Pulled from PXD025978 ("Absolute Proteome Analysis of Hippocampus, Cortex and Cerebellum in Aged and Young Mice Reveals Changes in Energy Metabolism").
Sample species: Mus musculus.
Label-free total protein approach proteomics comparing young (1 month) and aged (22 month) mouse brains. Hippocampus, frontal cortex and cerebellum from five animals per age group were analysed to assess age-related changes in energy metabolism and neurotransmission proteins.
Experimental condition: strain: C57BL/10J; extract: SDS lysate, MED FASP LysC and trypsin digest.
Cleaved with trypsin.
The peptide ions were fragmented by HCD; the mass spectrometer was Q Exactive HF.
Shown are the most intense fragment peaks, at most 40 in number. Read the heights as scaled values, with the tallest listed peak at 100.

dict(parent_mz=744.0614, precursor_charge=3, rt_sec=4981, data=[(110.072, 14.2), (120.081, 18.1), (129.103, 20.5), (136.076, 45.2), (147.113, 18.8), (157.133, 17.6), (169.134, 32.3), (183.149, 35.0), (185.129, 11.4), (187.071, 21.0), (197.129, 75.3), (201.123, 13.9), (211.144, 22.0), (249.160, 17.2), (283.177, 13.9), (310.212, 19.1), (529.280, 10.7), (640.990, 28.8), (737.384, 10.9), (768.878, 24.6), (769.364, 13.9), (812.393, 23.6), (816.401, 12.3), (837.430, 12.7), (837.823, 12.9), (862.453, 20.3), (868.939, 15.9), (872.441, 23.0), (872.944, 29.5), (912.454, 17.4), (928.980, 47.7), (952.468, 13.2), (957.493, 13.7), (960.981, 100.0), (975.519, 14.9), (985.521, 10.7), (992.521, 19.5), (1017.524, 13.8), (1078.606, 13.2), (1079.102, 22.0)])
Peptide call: VPLPSLSPTM(+15.99)QAGTIARW(+31.99)EK (very low, 35%)
Observed mass: 2229.162 Da
Annotation: y1 at 147.113 | y8 at 992.521 | y13++ at 768.878 | y14++ at 812.393 | y15++ at 868.939 | y16++ at 912.454 | y17++ at 960.981 | y17+++ at 640.990 | y18++ at 1017.524 | b2 at 197.129 | b3 at 310.212 | y1-H2O at 129.103 | y17-CH4SO++ at 928.980 | y17-NH3++ at 952.468 | y18-CH4SO++ at 985.521 | a2 at 169.134 | int(IA-CO) at 157.133 | int(PL-CO) at 183.149 | int(IA) at 185.129 | int(SL) at 201.123 | int(PL) at 211.144